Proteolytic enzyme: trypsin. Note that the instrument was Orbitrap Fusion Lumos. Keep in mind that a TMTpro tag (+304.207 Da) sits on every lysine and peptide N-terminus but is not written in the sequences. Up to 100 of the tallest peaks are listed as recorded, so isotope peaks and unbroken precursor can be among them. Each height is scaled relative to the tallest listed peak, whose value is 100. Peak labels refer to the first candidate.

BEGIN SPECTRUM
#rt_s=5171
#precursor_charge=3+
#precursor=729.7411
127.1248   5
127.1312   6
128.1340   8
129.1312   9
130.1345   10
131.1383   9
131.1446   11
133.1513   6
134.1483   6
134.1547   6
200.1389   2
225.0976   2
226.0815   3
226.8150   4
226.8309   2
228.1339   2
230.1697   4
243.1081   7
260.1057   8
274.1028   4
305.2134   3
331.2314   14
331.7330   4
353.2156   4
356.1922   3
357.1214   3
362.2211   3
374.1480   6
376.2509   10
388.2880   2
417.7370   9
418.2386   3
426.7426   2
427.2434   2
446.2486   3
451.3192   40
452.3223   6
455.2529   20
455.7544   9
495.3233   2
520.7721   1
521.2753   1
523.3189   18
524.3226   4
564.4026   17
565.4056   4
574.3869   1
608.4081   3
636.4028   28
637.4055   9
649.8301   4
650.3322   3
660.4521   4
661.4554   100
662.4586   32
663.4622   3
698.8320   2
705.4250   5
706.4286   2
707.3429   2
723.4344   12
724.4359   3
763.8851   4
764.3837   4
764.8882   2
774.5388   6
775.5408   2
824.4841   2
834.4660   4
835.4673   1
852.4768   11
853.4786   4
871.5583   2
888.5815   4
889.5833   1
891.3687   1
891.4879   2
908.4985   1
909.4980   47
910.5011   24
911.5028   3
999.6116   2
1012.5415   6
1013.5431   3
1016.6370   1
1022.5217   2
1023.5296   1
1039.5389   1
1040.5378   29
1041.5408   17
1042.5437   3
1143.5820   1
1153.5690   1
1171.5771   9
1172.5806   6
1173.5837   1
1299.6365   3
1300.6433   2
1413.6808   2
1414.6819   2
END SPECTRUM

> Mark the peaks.
- y1 +K, 451.3192
- y2 +L, 564.4026
- y3 +P, 661.4554
- y3(2+), 331.2314
- y4 +L, 774.5388
- y5 +N, 888.5815
- y6 +Q, 1016.6370
- b1 +A, 376.2509
- b2 +F, 523.3189
- b3 +I, 636.4028
- b4 +S, 723.4344
- b5 +E, 852.4768
- b6 +G, 909.4980
- b7 +M, 1040.5378
- b8 +M, 1171.5771
- b9 +Q, 1299.6365
- b10 +N, 1413.6808
- y5-17, 871.5583
- y6-17, 999.6116
- b4-18, 705.4250
- b5-18, 834.4660
- b6-18, 891.4879
- b7-18, 1022.5217
- b8-18, 1153.5690
- a2, 495.3233
- a3, 608.4081
- a5, 824.4841
- a7, 1012.5415
- a8, 1143.5820
- internal NL-28, 200.1389
- internal NL, 228.1339
- internal QN, 243.1081
- internal MQ, 260.1057
- internal SEG, 274.1028
- internal QNL, 356.1922
- internal MQN, 374.1480
- cleaved tag, 305.2134
- reporter, 127.1248
- reporter, 127.1312
- reporter, 128.1340
- reporter, 129.1312
- reporter, 130.1345
- reporter, 131.1383
- reporter, 131.1446
- reporter, 133.1513
- reporter, 134.1483
- reporter, 134.1547
- y3(2+) isotope, 331.7330
- y1 isotope, 452.3223
- b2 isotope, 524.3226
- y2 isotope, 565.4056
- b3 isotope, 637.4055
- y3 isotope, 662.4586
- y3 2nd isotope, 663.4622
- b4-18 isotope, 706.4286
- b4 isotope, 724.4359
- y4 isotope, 775.5408
- b5-18 isotope, 835.4673
- b5 isotope, 853.4786
- y5 isotope, 889.5833
- b6 isotope, 910.5011
- b6 2nd isotope, 911.5028
- a7 isotope, 1013.5431
- b7-18 isotope, 1023.5296
- b7 isotope, 1041.5408
- b7 2nd isotope, 1042.5437
- b8 isotope, 1172.5806
- b8 2nd isotope, 1173.5837
- b9 isotope, 1300.6433
- b10 isotope, 1414.6819

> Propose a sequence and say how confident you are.
- AFISEGMMQNLPLK, probability 99%

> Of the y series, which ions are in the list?
y1, y2, y3, y4, y5 and y6.

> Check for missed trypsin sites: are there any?
Missed cleavages: none.

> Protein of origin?
Histidine--tRNA ligase (hisS, P60913), residues 91 to 104.